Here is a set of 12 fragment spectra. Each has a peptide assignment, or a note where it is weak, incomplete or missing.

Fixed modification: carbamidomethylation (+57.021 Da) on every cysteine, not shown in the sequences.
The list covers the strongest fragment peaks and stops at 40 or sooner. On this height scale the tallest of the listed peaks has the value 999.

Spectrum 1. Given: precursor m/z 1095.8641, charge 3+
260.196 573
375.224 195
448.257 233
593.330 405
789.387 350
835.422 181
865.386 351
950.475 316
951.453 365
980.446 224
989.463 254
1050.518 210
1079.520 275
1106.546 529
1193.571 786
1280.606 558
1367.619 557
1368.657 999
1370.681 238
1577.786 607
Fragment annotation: 260.196 y(2), 375.224 y(3), 593.330 y(5), 835.422 y(8), 950.475 y(9), 1106.546 y(11), 1193.571 y(12), 1280.606 y(13), 1367.619 y(14), 1577.786 y(16), 789.387 y(16)++, 865.386 b(9)
Peptide: SSFAGMANVIVMELGSNPLSSSGVDNGAFADLK
Assignment confidence: 90%
PTMs: none
Theoretical neutral mass: 3284.5693 Da

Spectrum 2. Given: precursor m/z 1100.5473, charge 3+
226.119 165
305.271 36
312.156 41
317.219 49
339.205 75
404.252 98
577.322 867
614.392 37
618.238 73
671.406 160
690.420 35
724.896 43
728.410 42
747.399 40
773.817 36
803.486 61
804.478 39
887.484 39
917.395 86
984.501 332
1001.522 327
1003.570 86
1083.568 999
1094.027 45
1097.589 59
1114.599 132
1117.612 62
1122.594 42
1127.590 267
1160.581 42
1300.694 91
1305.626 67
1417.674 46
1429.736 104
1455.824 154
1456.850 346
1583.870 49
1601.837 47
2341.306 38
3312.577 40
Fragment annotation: 317.219 y(3), 404.252 y(4), 614.392 y(6), 671.406 y(7), 887.484 y(9), 1001.522 y(10), 1114.599 y(11), 1300.694 y(12), 1429.736 y(13), 984.501 b(8), 1083.568 b(9), 1097.589 y(11)-NH3, 312.156 internal VPD, 618.238 internal PDFEE
Peptide: IDEREDLIVPDFEEGLEWLNTDGPLSLGK
Assignment confidence: 90%
PTMs: none
Theoretical neutral mass: 3298.6245 Da

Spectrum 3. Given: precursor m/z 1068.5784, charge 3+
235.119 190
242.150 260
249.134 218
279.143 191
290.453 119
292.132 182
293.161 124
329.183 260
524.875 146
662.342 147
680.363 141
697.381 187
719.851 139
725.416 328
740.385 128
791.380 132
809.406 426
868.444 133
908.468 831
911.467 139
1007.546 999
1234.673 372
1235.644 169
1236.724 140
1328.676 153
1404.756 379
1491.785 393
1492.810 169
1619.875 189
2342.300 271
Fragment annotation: 680.363 y(6), 809.406 y(7), 908.468 y(8), 1007.546 y(9), 1234.673 y(11), 1404.756 y(13), 1491.785 y(14), 1619.875 y(15), 329.183 b(3), 725.416 b(7), 911.467 b(9), 662.342 y(6)-H2O, 791.380 y(7)-H2O, 242.150 internal IQ, 292.132 internal YQ
Peptide: TNLPVTVGEGLIQVYQSGINIVVETDFGLK
Assignment confidence: 90%
PTMs: none
Theoretical neutral mass: 3202.7125 Da

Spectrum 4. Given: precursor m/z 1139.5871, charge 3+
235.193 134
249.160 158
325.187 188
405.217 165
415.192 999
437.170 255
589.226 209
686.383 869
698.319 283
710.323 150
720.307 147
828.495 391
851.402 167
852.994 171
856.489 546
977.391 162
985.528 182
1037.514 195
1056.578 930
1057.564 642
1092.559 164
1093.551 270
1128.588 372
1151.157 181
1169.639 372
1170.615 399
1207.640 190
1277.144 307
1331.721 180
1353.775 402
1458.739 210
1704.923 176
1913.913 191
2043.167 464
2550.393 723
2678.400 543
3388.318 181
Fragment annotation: 686.383 y(6), 856.489 y(8), 985.528 y(9), 1056.578 y(10), 1169.639 y(11), 1353.775 y(13), 852.994 y(16)++, 2043.167 y(19), 2550.393 y(23), 437.170 b(4), 1331.721 y(24)-NH3++, 720.307 b(7)-H2O
Peptide: SAYDSTIETMQFPQIHTIAIIAEGIPEALTR
Assignment confidence: 90%
PTMs: none
Theoretical neutral mass: 3415.7334 Da

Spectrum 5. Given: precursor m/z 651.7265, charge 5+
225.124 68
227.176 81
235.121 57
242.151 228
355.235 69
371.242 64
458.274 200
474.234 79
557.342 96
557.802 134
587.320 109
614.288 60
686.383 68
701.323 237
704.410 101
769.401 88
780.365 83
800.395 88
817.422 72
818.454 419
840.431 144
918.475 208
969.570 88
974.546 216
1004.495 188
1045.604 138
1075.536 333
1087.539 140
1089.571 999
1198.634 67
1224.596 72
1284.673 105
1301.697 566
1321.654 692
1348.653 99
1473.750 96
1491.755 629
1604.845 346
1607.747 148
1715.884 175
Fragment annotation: 614.288 y(6), 701.323 y(7), 800.395 y(8), 1087.539 y(11), 1224.596 y(12), 1321.654 y(13), 1491.755 y(15), 1604.845 y(16), 242.151 b(2), 355.235 b(3), 1348.653 b(12), 1473.750 y(15)-H2O, 1715.884 y(17)-NH3, 225.124 b(2)-NH3, 1075.536 b(20)-H2O++, 227.176 internal LL, 235.121 internal PH
Peptide: IQLLQHEQEGGDSSQIGLPHSSLVSSEHGGK
Assignment confidence: 90%
PTMs: none
Theoretical neutral mass: 3253.5963 Da

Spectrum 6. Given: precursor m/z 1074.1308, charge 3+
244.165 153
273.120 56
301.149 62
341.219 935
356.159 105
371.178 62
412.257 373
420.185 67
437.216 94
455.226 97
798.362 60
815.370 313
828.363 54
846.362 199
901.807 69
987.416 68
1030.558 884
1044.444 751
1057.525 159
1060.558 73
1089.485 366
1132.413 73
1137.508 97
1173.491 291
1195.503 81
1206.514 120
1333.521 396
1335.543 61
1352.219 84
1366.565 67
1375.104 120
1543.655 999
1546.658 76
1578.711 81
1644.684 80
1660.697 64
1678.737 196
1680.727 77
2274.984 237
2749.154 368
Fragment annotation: 244.165 y(2), 341.219 y(3), 412.257 y(4), 815.370 y(7), 987.416 y(9), 1044.444 y(10), 1173.491 y(11), 1333.521 y(12), 1543.655 y(14), 1644.684 y(15), 1137.508 y(20)++, 273.120 b(3), 356.159 b(4)-H2O, 455.226 b(5)-H2O, 371.178 internal PIC
Peptide: GQSTVSCLNGKWEETPICEGGDQCDAPPK
Assignment confidence: 90%
PTMs: only the fixed ones
Theoretical neutral mass: 3219.3907 Da

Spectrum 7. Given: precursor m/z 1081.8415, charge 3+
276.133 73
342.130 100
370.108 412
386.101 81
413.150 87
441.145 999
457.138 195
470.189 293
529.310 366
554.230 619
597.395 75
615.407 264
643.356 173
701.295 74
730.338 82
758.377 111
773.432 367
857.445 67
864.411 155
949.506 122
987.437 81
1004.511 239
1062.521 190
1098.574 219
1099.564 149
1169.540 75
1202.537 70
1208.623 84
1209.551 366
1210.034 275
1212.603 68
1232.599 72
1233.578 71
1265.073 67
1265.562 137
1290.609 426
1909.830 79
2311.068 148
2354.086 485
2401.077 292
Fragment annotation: 529.310 y(5), 773.432 y(7), 1098.574 y(10), 1212.603 y(11), 864.411 b(8)
Peptide: (pyro)-QGIPDEQIVVM(ox)MYDDIANNPNNPFPGSIR
Assignment confidence: 35%
Close rivals: (pyro)-QGIPDEQIVVMM(ox)YDDIANNPNNPFPGSIR (prob. 25%)
The site of the modification is ambiguous.

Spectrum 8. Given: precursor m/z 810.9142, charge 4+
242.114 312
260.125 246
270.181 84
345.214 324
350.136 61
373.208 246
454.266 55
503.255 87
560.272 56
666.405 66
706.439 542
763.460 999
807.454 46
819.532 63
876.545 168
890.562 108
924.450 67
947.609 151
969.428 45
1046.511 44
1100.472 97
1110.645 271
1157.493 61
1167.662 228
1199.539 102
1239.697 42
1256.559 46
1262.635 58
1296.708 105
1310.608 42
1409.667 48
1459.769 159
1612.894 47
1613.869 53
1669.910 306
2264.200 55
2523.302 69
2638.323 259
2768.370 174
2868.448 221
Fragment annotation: 1110.645 y(10), 1167.662 y(11), 1669.910 y(16)
Peptide: EYDPIQARQGQDVAPPPNPGPQRTSPTVPK
Assignment confidence: 60%

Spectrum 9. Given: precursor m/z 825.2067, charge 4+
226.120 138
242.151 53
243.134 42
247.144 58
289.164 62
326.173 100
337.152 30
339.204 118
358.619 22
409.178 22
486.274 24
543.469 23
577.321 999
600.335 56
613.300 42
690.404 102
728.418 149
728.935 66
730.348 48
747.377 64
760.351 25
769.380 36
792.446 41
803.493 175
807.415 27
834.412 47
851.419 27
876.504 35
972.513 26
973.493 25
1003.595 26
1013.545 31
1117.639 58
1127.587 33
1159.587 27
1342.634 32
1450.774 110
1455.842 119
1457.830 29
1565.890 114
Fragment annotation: 577.321 y(5), 289.164 y(5)++, 690.404 y(6), 803.493 y(7), 1003.595 y(9), 1117.639 y(10), 1455.842 y(13), 728.418 y(13)++, 792.446 y(14)++, 243.134 b(2), 1565.890 y(14)-H2O, 226.120 internal PQ, 242.151 internal QL, 326.173 internal PVE, 339.204 internal LPQ, 486.274 internal PQLF, 747.377 internal PQLFNF
Peptide: ELPQLFNFSPVELSIQPQLNSILIPPHAR
Assignment confidence: 90%
PTMs: none
Theoretical neutral mass: 3296.7921 Da

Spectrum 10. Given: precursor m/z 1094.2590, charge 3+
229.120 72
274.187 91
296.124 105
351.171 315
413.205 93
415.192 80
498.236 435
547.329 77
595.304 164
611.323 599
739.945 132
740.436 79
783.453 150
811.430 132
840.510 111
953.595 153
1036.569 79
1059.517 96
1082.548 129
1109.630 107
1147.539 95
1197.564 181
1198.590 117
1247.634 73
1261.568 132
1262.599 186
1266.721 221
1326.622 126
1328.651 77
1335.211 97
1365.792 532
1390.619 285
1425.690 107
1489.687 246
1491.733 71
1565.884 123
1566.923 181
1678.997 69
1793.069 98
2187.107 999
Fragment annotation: 1565.884 y(14), 783.453 y(14)++, 1678.997 y(15), 1326.622 b(11), 1489.687 b(12), 1059.517 b(18)++
Peptide: (pyro)-QSVWIQNTTERYLLLMSANVLLHNVAKR
Assignment confidence: 60%

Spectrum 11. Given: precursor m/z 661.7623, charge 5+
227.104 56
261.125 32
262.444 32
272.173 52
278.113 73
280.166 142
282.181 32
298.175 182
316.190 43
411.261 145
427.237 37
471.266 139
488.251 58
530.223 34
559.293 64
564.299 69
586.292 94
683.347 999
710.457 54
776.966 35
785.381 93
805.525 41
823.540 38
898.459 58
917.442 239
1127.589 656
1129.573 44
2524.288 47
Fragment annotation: 272.173 y(2), 471.266 y(4), 586.292 y(5), 683.347 y(6), 917.442 y(8), 1127.589 y(10), 564.299 y(10)++, 316.190 b(3), 710.457 b(7), 823.540 b(8), 298.175 b(3)-H2O, 411.261 b(4)-H2O, 805.525 b(8)-H2O, 227.104 internal EP, 278.113 internal YN, 282.181 internal LPA, 488.251 internal PIYN, 559.293 internal PIYNA
Peptide: TITILPALIQSEPEPIYNAIPLSFPDAQPR
Assignment confidence: 90%
PTMs: none
Theoretical neutral mass: 3303.7755 Da

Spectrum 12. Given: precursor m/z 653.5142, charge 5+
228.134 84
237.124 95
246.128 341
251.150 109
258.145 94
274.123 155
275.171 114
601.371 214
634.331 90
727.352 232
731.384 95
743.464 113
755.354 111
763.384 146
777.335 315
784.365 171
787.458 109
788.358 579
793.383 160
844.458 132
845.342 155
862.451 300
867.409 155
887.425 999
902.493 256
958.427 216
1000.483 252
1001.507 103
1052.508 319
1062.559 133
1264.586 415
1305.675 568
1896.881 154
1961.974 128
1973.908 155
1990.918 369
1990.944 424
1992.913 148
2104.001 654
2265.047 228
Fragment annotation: 275.171 y(2), 777.335 y(7), 1052.508 y(9), 1264.586 y(11), 793.383 y(14)++, 1990.918 y(18), 2104.001 y(19), 755.354 y(20)+++, 788.358 b(8), 887.425 b(9), 1000.483 b(19)++, 258.145 y(2)-NH3, 784.365 y(14)-H2O++, 1973.908 y(18)-NH3, 246.128 internal IC-CO, 251.150 internal HL, 274.123 internal IC
Peptide: KPGDGFDAVICLGNSFAHLPDFKGDQSDQK
Assignment confidence: 90%
PTMs: only the fixed ones
Theoretical neutral mass: 3262.5353 Da

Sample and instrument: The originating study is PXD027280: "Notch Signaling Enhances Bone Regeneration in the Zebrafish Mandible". The sample material stems from Danio rerio. The study asks how Notch signaling affects bone regeneration after mandibular injury in zebrafish, using pharmacological Notch inhibition and conditional transgenic Notch stimulation. Proteomics of the regenerating mandible tissue was used to examine how Notch shapes the metabolic landscape of the callus. Homogenized mandible tissue protein (200 µg) digested by FASP with LysC and trypsin, C18 desalted; nanoUPLC 180 min reversed-phase gradient on Q Exactive HF, positive ESI, Top15 data-dependent HCD. Proteolysis: trypsin. The mass spectrometer was Q Exactive HF. The peak lists were processed by MaxQuant, which moves fragments of known charge to their 1+ m/z.